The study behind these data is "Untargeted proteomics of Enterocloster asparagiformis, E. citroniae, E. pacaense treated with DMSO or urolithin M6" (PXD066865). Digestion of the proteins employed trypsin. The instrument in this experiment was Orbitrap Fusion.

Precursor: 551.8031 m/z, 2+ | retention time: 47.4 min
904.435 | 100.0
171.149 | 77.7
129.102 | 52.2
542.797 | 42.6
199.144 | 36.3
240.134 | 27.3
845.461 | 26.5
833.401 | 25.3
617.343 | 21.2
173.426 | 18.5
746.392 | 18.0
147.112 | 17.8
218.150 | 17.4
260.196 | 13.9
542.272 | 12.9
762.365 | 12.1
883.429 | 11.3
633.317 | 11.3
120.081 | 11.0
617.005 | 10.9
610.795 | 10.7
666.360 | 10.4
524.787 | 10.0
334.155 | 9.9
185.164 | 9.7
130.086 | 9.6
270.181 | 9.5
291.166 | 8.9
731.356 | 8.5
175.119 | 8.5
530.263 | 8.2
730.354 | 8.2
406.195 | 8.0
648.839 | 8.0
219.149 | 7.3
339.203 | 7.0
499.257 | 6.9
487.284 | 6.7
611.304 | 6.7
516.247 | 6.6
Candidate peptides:
1. EKVEEVELK	high, 99%
Error: -0.1 ppm
Intensity explained: 33%
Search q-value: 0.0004
From protein: BMP family ABC transporter substrate-binding protein (ABID13_003432, A0AA41FG62)
Measured neutral mass: 1101.592 Da
Stretches of unproven order: E5-E7
Annotated peaks: y1-H2O 129.102, y1-NH3 130.086, y1 147.112, b2-H2O 240.134, y2 260.196, b3-H2O 339.203, y8 2+ 487.284, prec-H2O 2+ 542.797, y5 617.343, y6 746.392, y7 845.461